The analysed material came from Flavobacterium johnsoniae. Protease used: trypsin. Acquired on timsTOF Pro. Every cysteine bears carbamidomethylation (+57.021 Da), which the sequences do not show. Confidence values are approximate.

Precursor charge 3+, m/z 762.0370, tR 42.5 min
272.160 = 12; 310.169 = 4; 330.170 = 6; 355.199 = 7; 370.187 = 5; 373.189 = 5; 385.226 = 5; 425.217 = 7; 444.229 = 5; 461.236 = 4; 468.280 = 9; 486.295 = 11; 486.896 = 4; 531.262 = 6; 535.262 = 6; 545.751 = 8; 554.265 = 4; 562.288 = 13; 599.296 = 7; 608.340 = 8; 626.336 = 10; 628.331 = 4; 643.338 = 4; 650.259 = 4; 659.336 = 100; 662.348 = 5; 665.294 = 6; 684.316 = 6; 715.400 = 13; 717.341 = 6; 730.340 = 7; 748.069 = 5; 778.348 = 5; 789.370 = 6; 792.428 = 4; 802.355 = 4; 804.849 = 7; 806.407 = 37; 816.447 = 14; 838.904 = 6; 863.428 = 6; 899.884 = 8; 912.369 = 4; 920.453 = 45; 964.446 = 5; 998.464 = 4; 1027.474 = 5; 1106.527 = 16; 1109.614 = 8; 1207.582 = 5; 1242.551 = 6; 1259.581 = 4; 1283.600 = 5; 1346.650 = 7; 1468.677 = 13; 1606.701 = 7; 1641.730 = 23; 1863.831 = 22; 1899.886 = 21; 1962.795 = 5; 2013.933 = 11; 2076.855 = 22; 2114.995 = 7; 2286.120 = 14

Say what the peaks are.
y(4) at 461.236 | y(5) at 562.288 | y(6) at 659.336 | y(6)^2 at 330.170 | y(7) at 806.407 | y(8) at 920.453 | y(9) at 1106.527 | y(10) at 1207.582 | y(11)^2 at 684.316 | y(12) at 1468.677 | y(17) at 1899.886 | b(3) at 272.160 | b(5) at 486.295 | b(8) at 715.400 | b(9) at 816.447 | y(7)-NH3 at 789.370 | y(18)-NH3^2 at 998.464 | b(5)-H2O at 468.280 | b(13)-H2O at 1346.650

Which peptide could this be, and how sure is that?
GITITSAATTCTWNFPTEQGK
Confidence: 99%

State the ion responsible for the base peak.
The m/z 659.336 peak is y(6), meaning the last 6 residues (PTEQGK), charge 1+.

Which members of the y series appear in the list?
y4, y5, y6, y7, y8, y9, y10, y11, y12 and y17.